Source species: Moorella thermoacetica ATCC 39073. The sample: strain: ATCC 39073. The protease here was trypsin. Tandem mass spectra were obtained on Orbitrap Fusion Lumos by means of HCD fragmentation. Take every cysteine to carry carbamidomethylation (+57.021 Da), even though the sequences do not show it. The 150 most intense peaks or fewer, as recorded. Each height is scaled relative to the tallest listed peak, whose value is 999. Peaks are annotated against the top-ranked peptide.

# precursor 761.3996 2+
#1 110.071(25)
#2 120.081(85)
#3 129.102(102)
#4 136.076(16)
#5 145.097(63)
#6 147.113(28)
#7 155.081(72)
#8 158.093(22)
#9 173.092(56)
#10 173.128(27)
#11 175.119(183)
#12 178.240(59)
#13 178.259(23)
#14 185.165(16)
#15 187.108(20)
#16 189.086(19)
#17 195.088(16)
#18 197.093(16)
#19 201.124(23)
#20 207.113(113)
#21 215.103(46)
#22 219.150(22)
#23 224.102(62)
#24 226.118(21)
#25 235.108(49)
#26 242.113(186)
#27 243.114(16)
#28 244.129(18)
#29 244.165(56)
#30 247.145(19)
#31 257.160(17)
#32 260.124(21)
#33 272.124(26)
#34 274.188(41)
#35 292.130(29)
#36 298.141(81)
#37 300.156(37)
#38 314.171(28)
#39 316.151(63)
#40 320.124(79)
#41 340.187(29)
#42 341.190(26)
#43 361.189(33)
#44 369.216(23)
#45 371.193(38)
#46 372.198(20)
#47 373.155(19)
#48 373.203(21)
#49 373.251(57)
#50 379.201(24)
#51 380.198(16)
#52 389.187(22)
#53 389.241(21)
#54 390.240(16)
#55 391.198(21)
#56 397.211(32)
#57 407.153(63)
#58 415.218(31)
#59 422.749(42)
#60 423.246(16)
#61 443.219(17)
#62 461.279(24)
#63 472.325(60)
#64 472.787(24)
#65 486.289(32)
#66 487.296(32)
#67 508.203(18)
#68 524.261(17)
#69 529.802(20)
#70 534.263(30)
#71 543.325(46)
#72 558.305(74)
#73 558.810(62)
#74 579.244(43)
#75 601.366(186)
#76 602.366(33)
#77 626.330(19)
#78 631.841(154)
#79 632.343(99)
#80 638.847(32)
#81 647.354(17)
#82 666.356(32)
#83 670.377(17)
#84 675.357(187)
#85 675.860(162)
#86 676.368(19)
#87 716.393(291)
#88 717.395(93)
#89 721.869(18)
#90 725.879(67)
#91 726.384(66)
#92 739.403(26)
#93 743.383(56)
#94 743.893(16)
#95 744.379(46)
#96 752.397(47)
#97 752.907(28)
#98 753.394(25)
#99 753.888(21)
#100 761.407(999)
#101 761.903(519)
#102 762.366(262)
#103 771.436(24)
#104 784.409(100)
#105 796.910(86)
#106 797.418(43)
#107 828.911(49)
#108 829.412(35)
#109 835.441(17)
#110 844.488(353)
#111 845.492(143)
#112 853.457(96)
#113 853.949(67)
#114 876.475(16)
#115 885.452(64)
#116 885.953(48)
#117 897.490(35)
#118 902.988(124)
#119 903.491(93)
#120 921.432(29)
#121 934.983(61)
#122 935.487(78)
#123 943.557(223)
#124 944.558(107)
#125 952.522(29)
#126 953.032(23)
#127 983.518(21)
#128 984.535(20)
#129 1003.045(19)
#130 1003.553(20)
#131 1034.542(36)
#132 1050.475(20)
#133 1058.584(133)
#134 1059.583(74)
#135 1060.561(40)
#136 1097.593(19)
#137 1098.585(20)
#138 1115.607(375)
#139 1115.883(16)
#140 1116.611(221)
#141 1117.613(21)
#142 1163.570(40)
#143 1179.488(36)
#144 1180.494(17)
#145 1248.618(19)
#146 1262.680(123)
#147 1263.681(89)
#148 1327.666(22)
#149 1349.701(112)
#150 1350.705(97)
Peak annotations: y10 = 1115.607 | y7 = 844.488 | y6 = 716.393 | y8 = 943.557 | y10 M+1 = 1116.611 | y12^2 = 675.357 | y5 = 601.366 | b3-18 = 242.113 | y1 = 175.119 | y12^2 M+1 = 675.860 | y11^2 = 631.841 | y7 M+1 = 845.492 | y9 = 1058.584 | y11 = 1262.680 | int(SF-28) = 207.113 | y12 = 1349.701 | y8 M+1 = 944.558 | y11^2 M+1 = 632.343 | y12 M+1 = 1350.705 | y6 M+1 = 717.395 | y11 M+1 = 1263.681 | Imm-F = 120.081 | int(FGD) = 320.124 | y10^2 = 558.305 | y9 M+1 = 1059.583 | b2-18 = 155.081 | y13^2 = 725.879 | y13^2 M+1 = 726.384 | a2 = 145.097 | int(SFGD) = 407.153 | y10^2 M+1 = 558.810 | y4 = 472.325 | y3 = 373.251 | b2 = 173.092 | int(SF) = 235.108 | parent-18^2 = 752.397 | int(DV) = 215.103 | b6 = 579.244 | y7^2 = 422.749 | y2 = 274.188 | y5 M+1 = 602.366 | y12-18^2 = 666.356 | b9 = 921.432 | int(SFG) = 292.130 | int(GDV) = 272.124 | y1-17 = 158.093 | b4-18 = 389.187 | b3 = 260.124 | y10 M+2 = 1117.613 | y9^2 = 529.802 | b10 = 1050.475 | y10-17 = 1098.585 | int(DV-28) = 187.108 | y12^2 M+2 = 676.368 | y10-18 = 1097.593 | b12 = 1248.618 | int(TS) = 189.086 | int(KD) = 244.129 | y2-17 = 257.160 | b3-18 M+1 = 243.114
Possible identities:
  ATSFGDVKDEVVVR [firm]
Mods: none; Formula: C66H108N18O23; Calculated monoisotopic mass: 1520.7835 Da; Precursor error: +0.8 ppm; Explained intensity: 52%